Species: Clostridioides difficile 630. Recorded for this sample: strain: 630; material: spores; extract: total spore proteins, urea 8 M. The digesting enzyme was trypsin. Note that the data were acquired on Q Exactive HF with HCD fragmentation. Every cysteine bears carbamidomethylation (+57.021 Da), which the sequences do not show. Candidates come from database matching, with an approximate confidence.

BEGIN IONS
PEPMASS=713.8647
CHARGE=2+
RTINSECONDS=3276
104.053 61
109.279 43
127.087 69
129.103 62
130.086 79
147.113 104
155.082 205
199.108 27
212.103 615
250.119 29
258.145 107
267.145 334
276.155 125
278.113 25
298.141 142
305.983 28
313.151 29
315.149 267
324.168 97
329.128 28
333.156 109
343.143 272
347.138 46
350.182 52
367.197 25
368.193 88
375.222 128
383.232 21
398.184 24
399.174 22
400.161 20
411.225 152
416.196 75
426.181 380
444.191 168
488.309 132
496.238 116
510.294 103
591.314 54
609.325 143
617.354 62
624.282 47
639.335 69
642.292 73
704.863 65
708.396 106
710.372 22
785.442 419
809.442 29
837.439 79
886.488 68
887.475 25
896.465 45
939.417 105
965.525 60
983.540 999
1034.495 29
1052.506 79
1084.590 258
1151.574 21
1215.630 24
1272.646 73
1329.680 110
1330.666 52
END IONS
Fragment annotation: Imm-M = 104.053, a_2 = 127.087, y_1-H2O = 129.103, y_1-NH3 = 130.086, y_1 = 147.113, b_2 = 155.082, int. TP = 199.108, b_3 = 212.103, y_2-H2O = 258.145, y_2 = 276.155, int. PAE = 298.141, a_4 = 315.149, b_4 = 343.143, int. GGMT = 347.138, int. PTPA = 367.197, y_3 = 375.222, int. PAEI = 411.225, a_5 = 416.196, b_5-H2O = 426.181, b_5 = 444.191, y_4 = 488.309, int. PTPAE = 496.238, int. PAEIV = 510.294, int. PTPAEI = 609.325, y_5 = 617.354, b_7-H2O = 624.282, int. PAEIVE = 639.335, b_7 = 642.292, precursor-H2O^2 = 704.863, y_7 = 785.442, y_8 = 886.488, b_10 = 939.417, y_9-H2O = 965.525, y_9 = 983.540, b_11-H2O = 1034.495, b_11 = 1052.506, y_10 = 1084.590, b_12 = 1151.574, y_11 = 1215.630, y_12 = 1272.646, y_13 = 1329.680
Putative IDs:
1. PGGMTPTPAEIVEK - 0.99
Mods: none | Precursor mass error: -1.8 ppm | Explained intensity: 82% | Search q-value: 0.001 | Protein match: Ferredoxin/flavodoxin oxidoreductase,alpha subunit (CD630_01160, Q18CK8) | Residues: 331-344 | Neutral mass: 1425.715 Da | Residues whose order the peaks leave open: P8-A9